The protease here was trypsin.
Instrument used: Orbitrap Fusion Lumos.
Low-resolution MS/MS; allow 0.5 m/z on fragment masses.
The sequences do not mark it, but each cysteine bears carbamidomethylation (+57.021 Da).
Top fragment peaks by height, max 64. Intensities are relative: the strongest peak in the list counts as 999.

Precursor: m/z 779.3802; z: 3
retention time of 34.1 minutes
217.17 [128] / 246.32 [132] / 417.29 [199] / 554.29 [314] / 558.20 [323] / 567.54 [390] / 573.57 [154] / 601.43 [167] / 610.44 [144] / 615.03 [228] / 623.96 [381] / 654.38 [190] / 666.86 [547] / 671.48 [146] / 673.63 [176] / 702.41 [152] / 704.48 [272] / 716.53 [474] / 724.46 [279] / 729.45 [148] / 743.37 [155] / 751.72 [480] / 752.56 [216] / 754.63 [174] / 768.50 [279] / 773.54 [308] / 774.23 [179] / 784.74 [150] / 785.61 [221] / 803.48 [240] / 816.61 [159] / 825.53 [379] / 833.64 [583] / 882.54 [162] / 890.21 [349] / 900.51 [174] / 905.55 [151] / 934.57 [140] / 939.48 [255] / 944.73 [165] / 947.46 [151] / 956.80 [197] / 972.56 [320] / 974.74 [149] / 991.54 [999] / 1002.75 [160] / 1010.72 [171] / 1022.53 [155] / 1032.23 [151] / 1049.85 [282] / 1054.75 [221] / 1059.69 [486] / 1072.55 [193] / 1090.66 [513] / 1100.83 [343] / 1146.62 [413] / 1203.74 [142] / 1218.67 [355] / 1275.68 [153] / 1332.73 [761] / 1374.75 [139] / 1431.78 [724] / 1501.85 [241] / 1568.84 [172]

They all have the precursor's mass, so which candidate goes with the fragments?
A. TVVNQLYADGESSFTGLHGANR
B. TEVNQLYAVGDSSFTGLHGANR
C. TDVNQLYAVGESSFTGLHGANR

Answer: C

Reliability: 0.99
Marked peaks: 217.17 is b2, 417.29 is y4, 554.29 is y5, 558.20 is b5, 654.38 is b6-NH3, 666.86 is y13²⁺, 671.48 is b6, 716.53 is y14²⁺, 724.46 is y7, 751.72 is y15²⁺, 773.54 is p-H2O³⁺, 825.53 is y8, 833.64 is y16²⁺, 890.21 is y17²⁺, 905.55 is b8, 972.56 is y9, 1059.69 is y10, 1072.55 is b21-H2O²⁺, 1146.62 is y11, 1275.68 is y12, 1332.73 is y13, 1431.78 is y14